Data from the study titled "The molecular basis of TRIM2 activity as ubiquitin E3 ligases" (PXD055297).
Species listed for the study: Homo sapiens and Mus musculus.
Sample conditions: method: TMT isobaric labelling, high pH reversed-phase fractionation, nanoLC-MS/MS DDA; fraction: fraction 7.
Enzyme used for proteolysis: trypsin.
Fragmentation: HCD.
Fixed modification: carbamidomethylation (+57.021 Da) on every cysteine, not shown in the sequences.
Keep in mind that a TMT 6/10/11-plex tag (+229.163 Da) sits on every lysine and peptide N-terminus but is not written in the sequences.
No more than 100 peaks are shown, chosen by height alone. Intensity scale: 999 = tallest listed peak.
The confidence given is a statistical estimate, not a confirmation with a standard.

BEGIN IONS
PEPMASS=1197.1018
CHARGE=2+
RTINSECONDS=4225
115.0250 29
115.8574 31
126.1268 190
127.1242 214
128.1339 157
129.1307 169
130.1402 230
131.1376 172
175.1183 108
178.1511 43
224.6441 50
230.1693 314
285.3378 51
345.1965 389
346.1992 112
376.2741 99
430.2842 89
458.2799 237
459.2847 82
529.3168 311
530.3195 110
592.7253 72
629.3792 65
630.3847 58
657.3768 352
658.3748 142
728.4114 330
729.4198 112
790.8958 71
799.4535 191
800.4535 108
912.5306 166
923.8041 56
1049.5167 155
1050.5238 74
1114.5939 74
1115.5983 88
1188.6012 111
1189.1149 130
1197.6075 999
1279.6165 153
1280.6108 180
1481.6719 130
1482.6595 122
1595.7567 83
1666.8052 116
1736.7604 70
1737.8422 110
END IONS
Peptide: DLAQAALSDTESGVQLSSSER
Estimated confidence: 99%
Calculated monoisotopic mass: 2392.1921 Da
Precursor mass error: -1.3 ppm
Matched intensity: 71%
Bond coverage: 10 of 20
Source protein: Rootletin (Crocc, Q8CJ40)
Residues: 457-477
Precursor neutral mass: 2392.189 Da
Annotation: 175.1183: y_1, 1049.5167: y_10, 1279.6165: y_12, 1481.6719: y_14, 345.1965: b_1, 458.2799: b_2, 529.3168: b_3, 657.3768: b_4, 728.4114: b_5, 799.4535: b_6, 912.5306: b_7, 1114.5939: b_9, 430.2842: a_2, 629.3792: a_4, 1188.6012: prec-NH3²⁺, 230.1693: cleaved tag, 126.1268: reporter ion, 127.1242: reporter ion, 128.1339: reporter ion, 129.1307: reporter ion, 130.1402: reporter ion, 131.1376: reporter ion, 346.1992: b_1 M+1, 459.2847: b_2 M+1, 530.3195: b_3 M+1, 658.3748: b_4 M+1, 729.4198: b_5 M+1, 800.4535: b_6 M+1, 1050.5238: y_10 M+1, 1115.5983: b_9 M+1, 1280.6108: y_12 M+1